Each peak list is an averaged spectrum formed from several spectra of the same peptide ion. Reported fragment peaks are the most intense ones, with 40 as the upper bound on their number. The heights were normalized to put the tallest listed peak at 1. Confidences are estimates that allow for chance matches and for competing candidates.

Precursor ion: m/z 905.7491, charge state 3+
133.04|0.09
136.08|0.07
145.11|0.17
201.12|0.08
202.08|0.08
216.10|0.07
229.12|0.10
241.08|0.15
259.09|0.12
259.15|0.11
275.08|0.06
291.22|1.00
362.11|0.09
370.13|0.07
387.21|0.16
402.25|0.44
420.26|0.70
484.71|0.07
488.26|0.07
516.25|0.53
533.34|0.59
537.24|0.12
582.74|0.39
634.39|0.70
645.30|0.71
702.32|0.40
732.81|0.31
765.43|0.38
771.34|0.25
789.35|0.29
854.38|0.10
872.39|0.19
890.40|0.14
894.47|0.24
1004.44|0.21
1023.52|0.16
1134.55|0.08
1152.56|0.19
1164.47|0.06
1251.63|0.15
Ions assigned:
  291.22 y1
  420.26 y2
  533.34 y3
  634.39 y4
  765.43 y5
  894.47 y6
  1023.52 y7
  1152.56 y8
  1251.63 y9
  259.15 b1
  387.21 b2
  516.25 b3
  645.30 b4
  702.32 b5
  789.35 b6
  890.40 b7
  1004.44 b8
  1164.47 b9
  402.25 y2-H2O
  1134.55 y8-H2O
  771.34 b6-H2O
  872.39 b7-H2O
  488.26 a3
  201.12 VE-CO internal
  202.08 SN internal
  216.10 TN internal
  229.12 VE internal
  241.08 EE-H2O internal
  259.09 EE internal
  275.08 NC(cam) internal
  362.11 NC(cam)S internal
  133.04 Imm-C(cam)
  145.11 intact tag
Top hit: (itraq4)-NQEEGSTNC(cam)SNVVEEEMTLEK(itraq4)
P(correct): 99%
Molecular formula: C103[13C]6H179N29[15N]2O45S2 | Bonds covered: 18 of 20

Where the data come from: Sample species: Plasmodium falciparum. Fragmentation was done with HCD.